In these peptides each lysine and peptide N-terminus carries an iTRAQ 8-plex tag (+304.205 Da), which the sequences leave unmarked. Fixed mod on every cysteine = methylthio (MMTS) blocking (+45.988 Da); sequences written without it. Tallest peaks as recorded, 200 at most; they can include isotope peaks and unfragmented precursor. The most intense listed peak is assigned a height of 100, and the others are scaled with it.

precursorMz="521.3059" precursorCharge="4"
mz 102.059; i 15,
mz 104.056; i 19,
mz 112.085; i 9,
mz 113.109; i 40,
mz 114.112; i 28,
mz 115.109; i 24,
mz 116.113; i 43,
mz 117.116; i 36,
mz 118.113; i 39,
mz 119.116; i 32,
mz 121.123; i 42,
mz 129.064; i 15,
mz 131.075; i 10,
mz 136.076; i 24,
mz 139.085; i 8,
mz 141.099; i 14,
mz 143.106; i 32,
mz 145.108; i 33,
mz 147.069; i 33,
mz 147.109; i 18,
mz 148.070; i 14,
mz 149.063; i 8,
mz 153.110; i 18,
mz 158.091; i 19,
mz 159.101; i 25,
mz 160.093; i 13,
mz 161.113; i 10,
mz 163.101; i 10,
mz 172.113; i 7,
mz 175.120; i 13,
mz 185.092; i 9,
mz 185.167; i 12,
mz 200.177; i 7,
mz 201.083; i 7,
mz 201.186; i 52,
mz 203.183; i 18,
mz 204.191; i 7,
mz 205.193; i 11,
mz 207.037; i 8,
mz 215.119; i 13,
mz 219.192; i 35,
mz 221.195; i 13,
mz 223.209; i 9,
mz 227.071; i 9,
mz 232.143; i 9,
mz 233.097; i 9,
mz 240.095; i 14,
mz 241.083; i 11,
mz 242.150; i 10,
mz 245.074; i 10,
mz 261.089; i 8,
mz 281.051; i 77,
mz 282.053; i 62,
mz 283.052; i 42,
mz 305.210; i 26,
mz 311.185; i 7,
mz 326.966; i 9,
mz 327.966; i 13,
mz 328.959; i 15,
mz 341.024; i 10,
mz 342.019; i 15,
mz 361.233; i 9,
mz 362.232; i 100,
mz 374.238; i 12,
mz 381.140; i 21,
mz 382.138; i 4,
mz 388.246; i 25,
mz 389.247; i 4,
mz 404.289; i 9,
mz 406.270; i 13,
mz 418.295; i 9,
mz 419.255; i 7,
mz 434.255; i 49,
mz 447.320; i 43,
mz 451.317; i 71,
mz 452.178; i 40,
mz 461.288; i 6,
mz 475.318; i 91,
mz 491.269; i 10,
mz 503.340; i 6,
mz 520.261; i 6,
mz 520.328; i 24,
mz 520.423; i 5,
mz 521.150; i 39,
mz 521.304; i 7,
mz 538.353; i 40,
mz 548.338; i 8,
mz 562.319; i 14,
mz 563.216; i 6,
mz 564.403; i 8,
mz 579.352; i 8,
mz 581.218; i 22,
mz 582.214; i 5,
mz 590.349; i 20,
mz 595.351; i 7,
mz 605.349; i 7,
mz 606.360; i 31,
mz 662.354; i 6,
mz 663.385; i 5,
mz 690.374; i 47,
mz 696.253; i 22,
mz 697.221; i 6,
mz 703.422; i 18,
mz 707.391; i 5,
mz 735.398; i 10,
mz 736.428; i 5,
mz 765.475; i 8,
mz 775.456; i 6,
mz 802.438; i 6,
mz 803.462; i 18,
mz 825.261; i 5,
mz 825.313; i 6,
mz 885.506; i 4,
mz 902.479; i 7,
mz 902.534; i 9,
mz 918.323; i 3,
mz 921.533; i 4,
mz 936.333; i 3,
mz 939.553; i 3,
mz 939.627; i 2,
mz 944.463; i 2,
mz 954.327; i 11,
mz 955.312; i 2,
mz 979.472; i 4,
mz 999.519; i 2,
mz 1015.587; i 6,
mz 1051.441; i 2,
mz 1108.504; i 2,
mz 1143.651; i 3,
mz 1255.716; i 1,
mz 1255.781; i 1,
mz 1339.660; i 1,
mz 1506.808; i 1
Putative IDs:
1. EQQIVIQSSGGLSK (99%)
Calculated mass: 2081.1942 Da
Error: +0.1 ppm
Share of listed intensity explained: 24%
Bond coverage: 9 of 13
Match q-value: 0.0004
Protein match: Stress-70 protein, mitochondrial (HSPA9, P38646)
Position in protein: 542-555
Organism: Homo sapiens
Observed mass: 2081.194 Da
Peak identities: 451.317 = y1+; 538.353 = y2+; 765.475 = y5+; 939.553 = y7+; 434.255 = b1+; 562.319 = b2+; 690.374 = b3+; 803.462 = b4+; 902.534 = b5+; 1143.651 = b7+; 374.238 = y5-H2O++; 921.533 = y7-H2O+; 885.506 = b5-NH3+; 521.304 = precursor++++; 113.109 = reporter ion; 114.112 = reporter ion; 115.109 = reporter ion; 116.113 = reporter ion; 117.116 = reporter ion; 118.113 = reporter ion; 119.116 = reporter ion
Apparently also in the isolation window: GIMEEDEACGR, 3+, precursor 520.57. Ions: 175.120 = y1+; 232.143 = y2+; 381.140 = y3+; 452.178 = y4+; 475.318 = b2+; 581.218 = y5+; 606.360 = b3+; 954.327 = y8+; 979.472 = b6+

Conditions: Sample source (organism): Homo sapiens. Sample conditions: strain: Calu-3; material: cells. The sample was digested using trypsin. MS used: TripleTOF 5600.